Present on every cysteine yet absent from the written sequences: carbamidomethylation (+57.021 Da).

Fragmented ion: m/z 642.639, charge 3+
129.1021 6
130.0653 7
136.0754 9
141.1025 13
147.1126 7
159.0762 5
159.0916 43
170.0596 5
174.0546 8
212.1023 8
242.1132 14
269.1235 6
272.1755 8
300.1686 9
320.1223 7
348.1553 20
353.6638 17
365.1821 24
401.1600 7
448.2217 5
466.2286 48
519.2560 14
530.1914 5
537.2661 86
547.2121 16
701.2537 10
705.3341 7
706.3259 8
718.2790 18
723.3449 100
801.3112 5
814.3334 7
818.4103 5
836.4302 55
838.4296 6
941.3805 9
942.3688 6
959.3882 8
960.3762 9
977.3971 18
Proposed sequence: ASTPNGYDNGIIWATW(diox)K
Chance of being right: 0.90
PTMs: dioxidation on W16; Formula: C87H124N22O28; Calculated monoisotopic mass: 1924.8955 Da; Share of listed intensity explained: 82%; Bond coverage: 8 of 16; Protein: Fibrinogen gamma chain (FGG, P02679); Observed mass: 1924.895 Da; Order not fixed by the main ion series: A1-S2, T3-G10
Fragment annotation: 147.11: y1 +K; 365.18: y2 +W(diox); 466.23: y3 +T; 537.27: y4 +A; 723.34: y5 +W; 836.43: y6 +I; 159.08: b2 +AS; 977.40: b10; 129.10: y1-H2O; 348.16: y2-NH3; 448.22: y3-H2O; 519.26: y4-H2O; 705.33: y5-H2O; 353.66: y5-NH3^2+; 242.11: b3-H2O; 959.39: b10-H2O; 960.38: b10-NH3; 212.10: PN internal; 269.12: PNG internal; 272.18: IW-CO internal; 300.17: IW internal; 320.12: TW(diox) internal; 547.21: PNGYD internal; 136.08: imm. Y; 159.09: imm. W

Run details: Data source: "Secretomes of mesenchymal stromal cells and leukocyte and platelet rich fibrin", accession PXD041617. The specimen is from Homo sapiens. Sample conditions: material: L-PRF conditioned medium; extract: conditioned medium, 3 kDa ultrafiltration. Proteolytic enzyme: trypsin. Recorded with HCD fragmentation (instrument: LTQ Orbitrap Elite).